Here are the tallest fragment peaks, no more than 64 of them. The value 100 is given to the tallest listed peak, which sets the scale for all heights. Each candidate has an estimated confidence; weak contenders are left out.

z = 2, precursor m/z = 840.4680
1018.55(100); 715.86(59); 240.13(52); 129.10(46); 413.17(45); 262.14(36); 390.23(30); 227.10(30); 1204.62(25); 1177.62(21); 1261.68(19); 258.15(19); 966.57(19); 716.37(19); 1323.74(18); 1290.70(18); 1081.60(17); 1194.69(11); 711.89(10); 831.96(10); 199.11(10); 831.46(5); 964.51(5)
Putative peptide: GTVVELDHLAAAIKDK (confidence 0.99)
Monoisotopic mass: 1678.9254 Da | Mass error: -2.3 ppm | Explained intensity: 51% | Backbone bonds with an ion: 9 of 15 | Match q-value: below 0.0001 | Protein: D-3-phosphoglycerate dehydrogenase (serA, Q88CM5) | Order taken from the database: G1-V3, H8-L9, D15-K16
What each peak is:
ion	m/z
y1-18	129.10
b3-18	240.13
b3	258.15
y2	262.14
y3	390.23
y13(2+)	711.89
p-18(2+)	831.46
p-17(2+)	831.96
b9	964.51
y9	966.57
y10	1081.60
b12	1177.62
y11	1194.69
b13	1290.70
y12	1323.74

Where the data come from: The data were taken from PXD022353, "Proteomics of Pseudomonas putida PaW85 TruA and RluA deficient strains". Species: Pseudomonas putida KT2440. The proteins underwent trypsin digestion. The mass spectrometer was LTQ Orbitrap XL.